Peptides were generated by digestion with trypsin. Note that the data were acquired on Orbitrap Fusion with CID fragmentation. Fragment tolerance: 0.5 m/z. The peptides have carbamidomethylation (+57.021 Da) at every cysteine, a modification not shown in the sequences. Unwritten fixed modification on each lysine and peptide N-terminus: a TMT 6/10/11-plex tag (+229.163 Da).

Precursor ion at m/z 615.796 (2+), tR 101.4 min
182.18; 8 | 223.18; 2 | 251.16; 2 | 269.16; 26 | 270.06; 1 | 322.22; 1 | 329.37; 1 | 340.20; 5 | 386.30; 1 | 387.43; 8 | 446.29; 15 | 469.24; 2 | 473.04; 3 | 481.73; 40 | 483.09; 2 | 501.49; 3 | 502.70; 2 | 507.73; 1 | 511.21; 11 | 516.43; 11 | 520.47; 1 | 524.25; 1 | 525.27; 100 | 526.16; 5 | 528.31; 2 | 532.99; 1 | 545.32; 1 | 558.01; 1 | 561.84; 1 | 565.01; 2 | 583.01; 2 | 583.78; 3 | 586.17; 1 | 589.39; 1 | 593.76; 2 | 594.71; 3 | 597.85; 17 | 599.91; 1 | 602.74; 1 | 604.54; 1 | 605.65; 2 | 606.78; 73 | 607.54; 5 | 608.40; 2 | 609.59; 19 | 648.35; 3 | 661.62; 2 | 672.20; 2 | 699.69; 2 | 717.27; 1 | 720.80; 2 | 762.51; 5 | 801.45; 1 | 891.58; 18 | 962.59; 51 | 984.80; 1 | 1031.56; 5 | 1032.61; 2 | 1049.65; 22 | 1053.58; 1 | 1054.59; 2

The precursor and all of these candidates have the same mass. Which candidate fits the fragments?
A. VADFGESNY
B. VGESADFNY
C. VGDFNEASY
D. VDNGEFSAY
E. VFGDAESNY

Final answer: C, VGDFNEASY.

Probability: 0.99
Fragment annotation: 182.18 y1, 269.16 y2, 340.20 y3, 501.49 b3, 606.78 parent-H2O²⁺, 648.35 b4, 762.51 b5, 891.58 b6, 962.59 b7, 1031.56 b8-H2O, 1049.65 b8